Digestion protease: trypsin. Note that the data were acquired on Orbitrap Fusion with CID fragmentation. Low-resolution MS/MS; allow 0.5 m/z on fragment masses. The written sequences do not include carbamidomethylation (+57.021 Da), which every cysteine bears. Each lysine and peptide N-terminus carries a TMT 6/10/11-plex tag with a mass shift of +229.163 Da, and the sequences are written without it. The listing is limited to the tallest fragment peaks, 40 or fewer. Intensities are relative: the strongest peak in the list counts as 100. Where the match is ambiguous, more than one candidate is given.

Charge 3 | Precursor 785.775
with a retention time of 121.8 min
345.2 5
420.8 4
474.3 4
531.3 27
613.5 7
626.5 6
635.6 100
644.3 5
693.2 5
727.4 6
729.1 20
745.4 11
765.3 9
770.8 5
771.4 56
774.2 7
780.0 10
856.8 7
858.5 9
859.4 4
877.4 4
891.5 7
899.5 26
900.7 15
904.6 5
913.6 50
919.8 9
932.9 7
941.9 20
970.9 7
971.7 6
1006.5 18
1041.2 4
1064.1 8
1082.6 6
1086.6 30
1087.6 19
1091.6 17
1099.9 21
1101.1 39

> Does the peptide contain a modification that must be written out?
Modifications to report: none.

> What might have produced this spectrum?
DADLTIIDLTRPNLTPTTR
Assignment confidence: 0.99
Alternatives: none in contention

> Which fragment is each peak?
- b1, 345.2
- y4, 474.3
- b3, 531.3
- y11^2, 635.6
- b4, 644.3
- y12^2, 693.2
- b5-H2O, 727.4
- b11^2, 729.1
- b5, 745.4
- precursor-H2O^3, 780.0
- y15^2, 856.8
- b6, 858.5
- b6 M+1, 859.4
- y8, 899.5
- y8 M+1, 900.7
- b15^2, 941.9
- y17^2, 970.9
- b7, 971.7
- y18^2, 1006.5
- b8, 1086.6
- b8 M+1, 1087.6
- b18^2, 1091.6